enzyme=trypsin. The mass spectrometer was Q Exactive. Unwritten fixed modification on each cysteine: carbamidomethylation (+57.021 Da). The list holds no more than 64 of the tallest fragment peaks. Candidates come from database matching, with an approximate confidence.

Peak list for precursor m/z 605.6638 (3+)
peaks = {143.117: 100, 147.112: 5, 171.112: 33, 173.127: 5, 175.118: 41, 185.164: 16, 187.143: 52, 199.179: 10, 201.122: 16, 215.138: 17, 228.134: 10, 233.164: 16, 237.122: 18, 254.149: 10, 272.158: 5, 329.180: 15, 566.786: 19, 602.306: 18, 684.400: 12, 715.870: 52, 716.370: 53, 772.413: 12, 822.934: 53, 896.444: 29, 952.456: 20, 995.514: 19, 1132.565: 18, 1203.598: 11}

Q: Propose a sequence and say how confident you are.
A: GITINIAHVEYETAKR (firm)

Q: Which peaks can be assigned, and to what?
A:
143.117	a2
171.112	b2
175.118	y1
187.143	int IT-CO
215.138	int IT
228.134	int IN
254.149	b3-H2O
272.158	b3
329.180	int TIN
566.786	y9++
602.306	y10++
715.870	y12++
716.370	y12++ iso1
772.413	y13++
822.934	y14++
896.444	y7
995.514	y8
1132.565	y9
1203.598	y10

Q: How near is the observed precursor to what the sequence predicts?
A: The m/z should be 605.6635 in theory, so the error is +0.5 ppm.

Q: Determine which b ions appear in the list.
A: b2 and b3.

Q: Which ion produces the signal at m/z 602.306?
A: At m/z 602.306: y10++, corresponding to the last 10 residues (AHVEYETAKR), charge 2+.

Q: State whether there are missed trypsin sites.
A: 1 missed: after K15.